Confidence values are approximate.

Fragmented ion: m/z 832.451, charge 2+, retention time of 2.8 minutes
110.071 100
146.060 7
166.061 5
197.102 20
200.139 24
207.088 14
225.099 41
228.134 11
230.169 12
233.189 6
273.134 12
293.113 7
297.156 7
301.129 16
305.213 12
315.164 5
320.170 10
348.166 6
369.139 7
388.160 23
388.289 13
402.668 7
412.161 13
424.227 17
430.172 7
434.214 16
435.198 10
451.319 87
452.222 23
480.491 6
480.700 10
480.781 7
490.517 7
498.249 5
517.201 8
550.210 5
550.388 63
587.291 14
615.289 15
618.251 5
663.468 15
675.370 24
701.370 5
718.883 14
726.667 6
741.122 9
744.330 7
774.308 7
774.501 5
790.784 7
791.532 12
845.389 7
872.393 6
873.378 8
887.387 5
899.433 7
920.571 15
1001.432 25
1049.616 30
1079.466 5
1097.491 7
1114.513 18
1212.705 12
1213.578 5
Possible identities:
* NISHYEEQLVK(+304.21)	0.99
Formula: C68[13C]7H119N17[15N]2O23
Calculated mass: 1662.8902 Da
Cleavages seen: 9 of 10
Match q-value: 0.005
Protein's organism: Homo sapiens
Observed mass: 1662.887 Da
Order not shown by the fragments: N1-I2
Assigned peaks: Imm-H = 110.07, int SH-CO = 197.10, a2 = 200.14, int SH-H2O = 207.09, int SH = 225.10, b2 = 228.13, int HY-CO = 273.13, int YE = 293.11, b3-H2O = 297.16, int HY = 301.13, intact tag = 305.21, b3 = 315.16, int SHY = 388.16, int HYE-H2O = 412.16, a4 = 424.23, int HYE = 430.17, b4-H2O = 434.21, b4-NH3 = 435.20, y1 = 451.32, b4 = 452.22, int SHYE = 517.20, int YEEQ = 550.21, y2 = 550.39, a5 = 587.29, b5 = 615.29, y3 = 663.47, y8^2 = 675.37, y9^2 = 718.88, b6 = 744.33, y4-NH3 = 774.50, y4 = 791.53, b7 = 873.38, y5 = 920.57, b8 = 1001.43, y6 = 1049.62, b9-NH3 = 1097.49, b9 = 1114.51, b10 = 1213.58

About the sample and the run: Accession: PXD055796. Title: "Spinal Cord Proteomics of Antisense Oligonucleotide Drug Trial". Sample origin: Homo sapiens. Recorded for this sample: run type: fraction series; material: spinal cord tissue; extract: high-pH reversed-phase peptide fraction; fraction: 43. The sample was digested using trypsin. Instrument and fragmentation method: Orbitrap Astral, HCD.